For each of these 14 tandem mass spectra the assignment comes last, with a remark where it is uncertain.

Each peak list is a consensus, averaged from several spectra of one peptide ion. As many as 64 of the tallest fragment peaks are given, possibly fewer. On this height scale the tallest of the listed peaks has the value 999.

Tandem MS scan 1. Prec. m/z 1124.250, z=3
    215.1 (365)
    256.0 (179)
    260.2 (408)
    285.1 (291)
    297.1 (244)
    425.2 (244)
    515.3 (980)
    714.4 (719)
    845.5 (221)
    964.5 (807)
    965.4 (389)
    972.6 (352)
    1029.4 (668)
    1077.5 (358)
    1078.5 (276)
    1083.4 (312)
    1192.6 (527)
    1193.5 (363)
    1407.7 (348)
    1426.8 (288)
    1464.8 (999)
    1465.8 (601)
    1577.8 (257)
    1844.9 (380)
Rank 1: NLSQQC[Carbamidomethyl]LNALAN[Deamidated]VVPGLIGGSADLASSNMTLLK, probability 80% or NLSQQ[Deamidated]C[Carbamidomethyl]LNALANVVPGLIGGSADLASSNMTLLK, probability 5%
The fragments leave the site open.
Protein: Transketolase, chloroplastic (Q7SIC9)
Annotation for the leading candidate: y2 = 260.2; b3-H2O = 297.1; b4-H2O = 425.2; b9²⁺ = 515.3; b13²⁺ = 714.4; y9 = 964.5; y9 iso1 = 965.4; y20²⁺ = 972.6; b9 = 1029.4; y10 = 1077.5; y10 iso1 = 1078.5; y11 = 1192.6; y11 iso1 = 1193.5; y14 = 1407.7; y15 or y29²⁺ = 1464.8; y16 = 1577.8; y19 = 1844.9

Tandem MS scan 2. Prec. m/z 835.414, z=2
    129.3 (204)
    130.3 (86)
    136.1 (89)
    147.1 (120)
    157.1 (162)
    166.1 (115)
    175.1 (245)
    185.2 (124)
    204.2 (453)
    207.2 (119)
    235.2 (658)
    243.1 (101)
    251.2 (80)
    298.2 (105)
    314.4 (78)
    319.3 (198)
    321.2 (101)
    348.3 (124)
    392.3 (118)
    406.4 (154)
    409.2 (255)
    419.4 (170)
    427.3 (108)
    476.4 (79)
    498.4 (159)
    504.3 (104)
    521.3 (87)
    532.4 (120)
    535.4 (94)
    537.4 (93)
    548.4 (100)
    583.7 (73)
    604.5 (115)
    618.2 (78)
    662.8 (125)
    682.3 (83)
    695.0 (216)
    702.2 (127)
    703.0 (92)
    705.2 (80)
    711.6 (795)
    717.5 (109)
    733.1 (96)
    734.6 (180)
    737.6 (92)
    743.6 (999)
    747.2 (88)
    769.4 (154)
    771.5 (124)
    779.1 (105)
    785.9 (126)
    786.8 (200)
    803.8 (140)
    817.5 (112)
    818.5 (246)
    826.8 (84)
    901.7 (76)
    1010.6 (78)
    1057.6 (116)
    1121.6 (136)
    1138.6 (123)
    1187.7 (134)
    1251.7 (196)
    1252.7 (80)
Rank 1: LAPHIQQLSM[Oxidation]ESN[Deamidated]GK, probability 99%
Chemical formula: C70H116N20O25S | Monoisotopic mass: 1668.8141 Da | Protein: Glucose-6-phosphate isomerase, cytosolic (PHI1, P49105) | Order not shown by the fragments: Q7-L8
Annotation: y1 = 147.1; a2 = 157.1; b2 = 185.2; y2 = 204.2; y3 = 319.3; y4 = 406.4; b4 = 419.4; a5 = 504.3; b5 = 532.4; y5 = 535.4; y6 = 682.3; y12²⁺ = 695.0; y13²⁺ = 743.6; y7 = 769.4; b7-NH3 = 771.5; y14²⁺ = 779.1; p-H2O²⁺ = 826.8; b8 = 901.7; y9 = 1010.6; y10-NH3 = 1121.6; y10 = 1138.6; y11 = 1251.7; y11 iso1 = 1252.7

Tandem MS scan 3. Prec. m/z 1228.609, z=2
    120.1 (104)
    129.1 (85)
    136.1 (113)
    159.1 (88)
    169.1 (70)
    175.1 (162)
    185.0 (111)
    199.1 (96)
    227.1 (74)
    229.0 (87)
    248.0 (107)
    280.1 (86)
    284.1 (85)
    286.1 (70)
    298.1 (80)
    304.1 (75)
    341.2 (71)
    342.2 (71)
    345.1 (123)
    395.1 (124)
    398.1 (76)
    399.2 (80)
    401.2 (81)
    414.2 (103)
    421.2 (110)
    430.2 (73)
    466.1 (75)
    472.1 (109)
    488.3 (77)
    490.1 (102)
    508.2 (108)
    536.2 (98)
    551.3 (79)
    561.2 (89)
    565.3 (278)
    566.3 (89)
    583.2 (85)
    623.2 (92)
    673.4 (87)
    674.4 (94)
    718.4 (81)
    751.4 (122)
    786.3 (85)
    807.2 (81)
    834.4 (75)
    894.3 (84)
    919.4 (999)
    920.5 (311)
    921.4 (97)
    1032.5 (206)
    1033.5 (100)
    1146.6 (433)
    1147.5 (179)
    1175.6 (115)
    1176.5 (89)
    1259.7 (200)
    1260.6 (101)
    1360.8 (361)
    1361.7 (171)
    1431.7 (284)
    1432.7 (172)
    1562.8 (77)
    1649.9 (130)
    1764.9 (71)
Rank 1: LASC[Carbamidomethyl]FLDSMATLNLPAWGYGLR, probability 99%
Chemical formula: C111H170N28O31S2 | Monoisotopic mass: 2455.2028 Da | Order not shown by the fragments: L1-A2, S3-L6, P15-A16, G20-L21
Annotation: F immonium = 120.1; Y immonium = 136.1; W immonium = 159.1; y1 = 175.1; b2 = 185.0; y3 = 345.1; b4-H2O = 414.2; y4 = 508.2; a5 = 551.3; b5-H2O = 561.2; y5 = 565.3; y5 iso1 = 566.3; b6-H2O = 674.4; y6 = 751.4; b7 = 807.2; b8 = 894.3; y8 = 919.4; y8 iso1 = 920.5; y9 = 1032.5; y9 iso1 = 1033.5; y10 = 1146.6; y10 iso1 = 1147.5; y11 = 1259.7; y11 iso1 = 1260.6; y12 = 1360.8; y12 iso1 = 1361.7; y13 = 1431.7; y13 iso1 = 1432.7; y14 = 1562.8; y15 = 1649.9; y16 = 1764.9

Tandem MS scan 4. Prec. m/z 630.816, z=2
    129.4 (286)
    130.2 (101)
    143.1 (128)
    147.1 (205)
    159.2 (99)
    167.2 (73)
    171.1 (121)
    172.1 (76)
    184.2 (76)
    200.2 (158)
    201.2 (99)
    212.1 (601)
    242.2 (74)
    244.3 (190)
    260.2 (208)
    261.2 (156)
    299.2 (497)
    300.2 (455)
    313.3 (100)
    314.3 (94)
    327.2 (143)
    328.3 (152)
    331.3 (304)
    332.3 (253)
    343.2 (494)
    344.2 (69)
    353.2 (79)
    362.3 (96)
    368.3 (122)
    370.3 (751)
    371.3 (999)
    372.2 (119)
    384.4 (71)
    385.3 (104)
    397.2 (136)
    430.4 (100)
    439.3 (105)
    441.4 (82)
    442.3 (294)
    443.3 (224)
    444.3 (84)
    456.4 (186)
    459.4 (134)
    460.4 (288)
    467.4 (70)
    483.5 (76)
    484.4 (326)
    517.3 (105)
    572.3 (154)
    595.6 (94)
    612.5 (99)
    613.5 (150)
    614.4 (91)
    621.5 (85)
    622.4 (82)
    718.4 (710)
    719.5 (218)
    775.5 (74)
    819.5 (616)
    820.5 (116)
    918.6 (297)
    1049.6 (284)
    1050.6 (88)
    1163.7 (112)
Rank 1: PNMVTPGSDSKK, probability 99%
Chemical formula: C52H89N15O19S | Monoisotopic mass: 1259.6180 Da | Protein: Fructose-bisphosphate aldolase, cytoplasmic isozyme (P08440) | Order not shown by the fragments: P6-D9, S10-K11
Annotation: y1-NH3 = 130.2; y1 = 147.1; a2 = 184.2; b2 = 212.1; b3 = 343.2; y3 = 362.3; b4 = 442.3; y4-H2O = 459.4; y7 = 718.4; y7 iso1 = 719.5; y8 = 819.5; y8 iso1 = 820.5; y9 = 918.6; y10 = 1049.6; y10 iso1 = 1050.6; y11 = 1163.7

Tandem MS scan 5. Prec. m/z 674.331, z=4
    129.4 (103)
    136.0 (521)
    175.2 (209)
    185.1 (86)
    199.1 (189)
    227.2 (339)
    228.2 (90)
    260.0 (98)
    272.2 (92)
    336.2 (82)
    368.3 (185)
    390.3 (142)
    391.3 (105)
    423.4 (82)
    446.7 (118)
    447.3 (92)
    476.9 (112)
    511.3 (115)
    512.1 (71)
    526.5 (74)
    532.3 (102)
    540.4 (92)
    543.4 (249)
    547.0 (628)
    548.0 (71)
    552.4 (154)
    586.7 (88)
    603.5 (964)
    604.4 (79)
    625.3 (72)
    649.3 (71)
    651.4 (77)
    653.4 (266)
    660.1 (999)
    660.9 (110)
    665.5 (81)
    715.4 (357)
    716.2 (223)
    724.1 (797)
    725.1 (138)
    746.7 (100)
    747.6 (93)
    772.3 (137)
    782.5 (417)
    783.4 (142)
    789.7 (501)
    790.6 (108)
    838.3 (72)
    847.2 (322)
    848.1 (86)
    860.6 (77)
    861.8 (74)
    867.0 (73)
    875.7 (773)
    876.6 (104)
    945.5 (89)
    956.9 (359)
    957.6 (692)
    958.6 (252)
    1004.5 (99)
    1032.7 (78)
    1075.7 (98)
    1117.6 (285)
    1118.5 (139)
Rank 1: MVHN[Deamidated]GIEYGDMQLIAEAYDVLRR, probability 99%
Chemical formula: C117H184N32O37S2 | Monoisotopic mass: 2693.2942 Da | Order not shown by the fragments: M1-H3, N4-G5, E16-D19, V20-R22
Annotation: Y immonium = 136.0; y1 = 175.2; b3 = 368.3; y8²⁺ = 511.3; y4-NH3 = 526.5; b5 = 540.4; y4 = 543.4; y9²⁺ = 547.0; y10²⁺ = 603.5; b6 = 653.4; y11²⁺ = 660.1; y12²⁺ = 724.1; b7 = 782.5; b7 iso1 = 783.4; y13²⁺ = 789.7; y14²⁺ = 847.2; y15²⁺ = 875.7; b8 = 945.5; y16²⁺ = 956.9; b10 = 1117.6; b10 iso1 = 1118.5

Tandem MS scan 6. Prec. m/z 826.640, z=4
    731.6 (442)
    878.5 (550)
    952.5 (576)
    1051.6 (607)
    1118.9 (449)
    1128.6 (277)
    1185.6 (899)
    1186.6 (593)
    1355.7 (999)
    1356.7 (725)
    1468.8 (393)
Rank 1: QESDRHTDVLDSITTHLGIGSYAEWSEEK, probability 60%
Annotation: y7 = 878.5; b8-NH3 = 952.5; y20²⁺ = 1118.9; y9 = 1128.6; y10 = 1185.6; y10 iso1 = 1186.6; y12 = 1355.7; y12 iso1 = 1356.7; y13 = 1468.8

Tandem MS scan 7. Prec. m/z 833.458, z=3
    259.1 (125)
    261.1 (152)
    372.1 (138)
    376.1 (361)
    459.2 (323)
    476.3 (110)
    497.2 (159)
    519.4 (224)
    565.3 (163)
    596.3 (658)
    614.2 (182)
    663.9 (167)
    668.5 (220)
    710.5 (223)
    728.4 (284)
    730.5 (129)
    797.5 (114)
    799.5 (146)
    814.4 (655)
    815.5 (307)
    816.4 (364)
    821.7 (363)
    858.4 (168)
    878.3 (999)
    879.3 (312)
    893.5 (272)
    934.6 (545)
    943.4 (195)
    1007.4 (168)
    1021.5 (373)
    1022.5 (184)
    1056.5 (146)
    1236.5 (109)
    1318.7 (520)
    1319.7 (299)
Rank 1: QTTSNVGHLNKPSIQALIHGLNR, probability 90%
Chemical formula: C107H180N36O33 | Monoisotopic mass: 2497.3514 Da | Order not shown by the fragments: Q1-V6, G7-K11, P12-I14, A16-I18, G20-R23
Annotation: y4 = 459.2; y5 = 596.3; b6-NH3 = 614.2; b14-H2O²⁺ = 730.5; y8 = 893.5; y17²⁺ = 934.6; b18-NH3²⁺ or b18-H2O²⁺ = 943.4; y9 = 1021.5; y9 iso1 = 1022.5; y12 = 1318.7; y12 iso1 = 1319.7

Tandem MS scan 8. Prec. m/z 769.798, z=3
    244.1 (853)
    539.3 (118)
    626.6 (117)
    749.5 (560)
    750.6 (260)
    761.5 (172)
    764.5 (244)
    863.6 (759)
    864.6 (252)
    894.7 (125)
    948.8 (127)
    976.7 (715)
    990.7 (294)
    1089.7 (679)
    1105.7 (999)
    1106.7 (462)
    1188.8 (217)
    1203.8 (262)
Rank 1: LLAGVTIAHGGVLPNIN[Deamidated]PVLLPK, probability 45% or LLAGVTIAHGGVLPN[Deamidated]INPVLLPK, probability 40%
The fragments leave the site open.
Annotation for the leading candidate: y2 = 244.1; y8 = 894.7; b11 = 990.7; b12 = 1089.7; y10 = 1105.7; y10 iso1 = 1106.7

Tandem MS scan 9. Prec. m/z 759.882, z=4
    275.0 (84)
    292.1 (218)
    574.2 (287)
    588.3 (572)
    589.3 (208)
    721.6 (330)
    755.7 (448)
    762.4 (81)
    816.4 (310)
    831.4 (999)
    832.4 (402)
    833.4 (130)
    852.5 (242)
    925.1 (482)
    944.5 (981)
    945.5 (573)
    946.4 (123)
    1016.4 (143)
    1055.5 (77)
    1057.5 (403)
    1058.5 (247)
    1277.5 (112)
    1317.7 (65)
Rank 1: QYLWLFEEHNVMEFLILAGDHLYR, probability 90%
Chemical formula: C144H206N34O37S | Monoisotopic mass: 3035.5004 Da | Order not shown by the fragments: Q1-Y2, L3-W4, L5-E13, F14-L15, A18-D20, H21-R24
Annotation: b2-NH3 = 275.0; b2 = 292.1; b4-NH3 = 574.2; y4 = 588.3; y4 iso1 = 589.3; p-H2O⁴⁺ = 755.7; y20³⁺ = 816.4; y7 = 831.4; y7 iso1 = 832.4; b14-H2O²⁺ = 925.1; y8 = 944.5; y8 iso1 = 945.5; y9 = 1057.5; y9 iso1 = 1058.5; y11 = 1317.7

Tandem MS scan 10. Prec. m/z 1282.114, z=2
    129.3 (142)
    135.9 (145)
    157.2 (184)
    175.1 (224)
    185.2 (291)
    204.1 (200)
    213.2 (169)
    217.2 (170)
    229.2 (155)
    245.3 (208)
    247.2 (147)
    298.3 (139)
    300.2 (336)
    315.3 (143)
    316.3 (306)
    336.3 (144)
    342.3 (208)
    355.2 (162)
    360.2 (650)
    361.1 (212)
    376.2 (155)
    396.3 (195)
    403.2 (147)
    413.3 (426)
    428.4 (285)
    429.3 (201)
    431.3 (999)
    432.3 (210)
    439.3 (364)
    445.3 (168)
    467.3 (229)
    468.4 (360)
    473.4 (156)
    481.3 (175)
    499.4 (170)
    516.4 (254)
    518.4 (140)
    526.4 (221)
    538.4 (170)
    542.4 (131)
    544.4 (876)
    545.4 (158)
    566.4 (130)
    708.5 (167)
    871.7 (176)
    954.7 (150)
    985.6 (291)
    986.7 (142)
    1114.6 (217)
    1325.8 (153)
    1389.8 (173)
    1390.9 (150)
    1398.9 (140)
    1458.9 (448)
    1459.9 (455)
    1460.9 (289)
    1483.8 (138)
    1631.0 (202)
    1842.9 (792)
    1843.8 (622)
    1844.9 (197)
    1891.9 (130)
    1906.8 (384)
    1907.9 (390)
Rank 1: LDMIAIPDFSAGAM[Oxidation]ENYGLVTYR, probability 99%
Chemical formula: C114H175N27O36S2 | Monoisotopic mass: 2562.2134 Da | Order not shown by the fragments: L1-D2, P7-A11, G12-M14, G18-L19, T21-Y22
Annotation: y1-H2O = 157.2; y1 = 175.1; b2 = 229.2; b3-H2O = 342.3; b3 = 360.2; b3 iso1 = 361.1; y3 = 439.3; a4 = 445.3; b4 = 473.4; a5 = 516.4; b5-H2O = 526.4; y4 = 538.4; b5 = 544.4; b5 iso1 = 545.4; y6 = 708.5; y7 = 871.7; y8 = 985.6; y8 iso1 = 986.7; y9 = 1114.6; y12 = 1389.8; y12 iso1 = 1390.9; y17 = 1906.8; y17 iso1 = 1907.9

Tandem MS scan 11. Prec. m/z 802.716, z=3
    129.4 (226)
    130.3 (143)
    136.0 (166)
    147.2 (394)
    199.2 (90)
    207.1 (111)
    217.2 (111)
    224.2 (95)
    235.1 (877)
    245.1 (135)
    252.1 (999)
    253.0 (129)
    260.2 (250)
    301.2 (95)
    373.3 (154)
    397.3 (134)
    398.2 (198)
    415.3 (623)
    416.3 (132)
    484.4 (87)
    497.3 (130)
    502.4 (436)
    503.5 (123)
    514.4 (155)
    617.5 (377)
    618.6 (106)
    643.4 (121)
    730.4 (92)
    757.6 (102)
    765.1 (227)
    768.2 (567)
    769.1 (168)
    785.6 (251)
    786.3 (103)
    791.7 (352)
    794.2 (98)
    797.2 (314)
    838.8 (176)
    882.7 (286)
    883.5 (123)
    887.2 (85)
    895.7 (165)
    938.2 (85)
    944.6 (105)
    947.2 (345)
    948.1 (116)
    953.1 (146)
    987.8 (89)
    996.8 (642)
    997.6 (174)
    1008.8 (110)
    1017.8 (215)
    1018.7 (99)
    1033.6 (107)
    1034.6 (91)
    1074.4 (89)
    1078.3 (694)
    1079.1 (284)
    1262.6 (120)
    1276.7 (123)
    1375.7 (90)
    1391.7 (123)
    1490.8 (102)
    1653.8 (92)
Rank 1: NHYVEGGDAGNRENYIN[Deamidated]ELIK, probability 99%
Chemical formula: C103H156N30O37 | Monoisotopic mass: 2405.1248 Da | Order not shown by the fragments: G6-D8, A9-N14
Annotation: Y immonium = 136.0; y1 = 147.2; a2 = 224.2; b2-NH3 = 235.1; b2 = 252.1; y2 = 260.2; y3 = 373.3; b3-H2O = 397.3; b3-NH3 = 398.2; b3 = 415.3; b3 iso1 = 416.3; y4-H2O = 484.4; b4-NH3 = 497.3; y4 = 502.4; y4 iso1 = 503.5; b4 = 514.4; y5 = 617.5; y5 iso1 = 618.6; b5 = 643.4; y6 = 730.4; b14²⁺ = 757.6; y20³⁺ = 765.1; y13²⁺ = 768.2; p-H2O³⁺ = 797.2; b15²⁺ = 838.8; y16²⁺ = 882.7; b16²⁺ = 895.7; y17-H2O²⁺ = 938.2; y17²⁺ = 947.2; b17²⁺ = 953.1; y18²⁺ = 996.8; b18²⁺ = 1017.8; b19²⁺ = 1074.4; y19²⁺ = 1078.3

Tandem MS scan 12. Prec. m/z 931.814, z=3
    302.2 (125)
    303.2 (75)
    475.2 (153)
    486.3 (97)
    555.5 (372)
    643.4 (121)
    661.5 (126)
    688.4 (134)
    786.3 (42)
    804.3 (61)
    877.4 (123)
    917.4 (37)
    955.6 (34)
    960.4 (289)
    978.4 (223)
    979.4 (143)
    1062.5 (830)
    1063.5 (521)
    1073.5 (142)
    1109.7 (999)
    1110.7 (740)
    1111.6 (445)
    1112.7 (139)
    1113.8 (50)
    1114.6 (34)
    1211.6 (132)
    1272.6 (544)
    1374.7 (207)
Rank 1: PVFM[Oxidation]VEGTTIETVTPIPYDVVNDLK, probability 60%
Annotation: b12²⁺ = 661.5; b8 = 877.4; b9-H2O = 960.4; b9 = 978.4; b9 iso1 = 979.4; y9 = 1062.5; y9 iso1 = 1063.5; b10-H2O = 1073.5; y11 = 1272.6

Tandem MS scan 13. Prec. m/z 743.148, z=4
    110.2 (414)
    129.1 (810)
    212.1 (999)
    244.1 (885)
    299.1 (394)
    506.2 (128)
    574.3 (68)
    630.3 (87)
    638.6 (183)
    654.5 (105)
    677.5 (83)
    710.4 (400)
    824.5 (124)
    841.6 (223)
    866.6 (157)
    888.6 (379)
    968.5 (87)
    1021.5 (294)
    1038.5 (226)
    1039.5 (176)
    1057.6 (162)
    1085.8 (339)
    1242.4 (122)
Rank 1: M[Oxidation]KPNSILGLSHGFLLGHLQSLGFDFPK, probability 90%
Chemical formula: C138H213N35O36S | Monoisotopic mass: 2968.5633 Da | Order not shown by the fragments: M1-P3, G8-S10, G12-G16, H17-L18, Q19-L21, G22-F23, D24-F25, P26-K27
Annotation: H immonium = 110.2; y1-H2O = 129.1; y2 = 244.1; y4 = 506.2; b5 = 574.3; y17³⁺ = 638.6; y6 = 710.4; b16²⁺ = 841.6; y24³⁺ = 866.6; y16²⁺ = 888.6; b19-H2O²⁺ or y9-NH3 = 1021.5; y9 = 1038.5; y9 iso1 = 1039.5; b10 = 1057.6; y20²⁺ = 1085.8; y23²⁺ = 1242.4

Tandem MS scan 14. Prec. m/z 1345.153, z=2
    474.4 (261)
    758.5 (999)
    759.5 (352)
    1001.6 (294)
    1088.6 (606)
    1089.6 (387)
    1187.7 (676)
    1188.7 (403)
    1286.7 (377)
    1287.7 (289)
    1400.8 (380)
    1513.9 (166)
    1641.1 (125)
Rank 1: NM[Oxidation]ITGAAQMDGAILVVSGADGPMPQTK, probability 50% or NMITGAAQM[Oxidation]DGAILVVSGADGPMPQTK, probability 35%
The fragments leave the site open.
Annotation for the leading candidate: y7 = 758.5; y7 iso1 = 759.5; y10 = 1001.6; y11 = 1088.6; y11 iso1 = 1089.6; y12 = 1187.7; y12 iso1 = 1188.7; y13 = 1286.7; y13 iso1 = 1287.7; y17 = 1641.1

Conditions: The specimen is from Zea mays. Fragmentation mode: HCD. Fragments were measured at unit resolution, so match them within 0.5 m/z.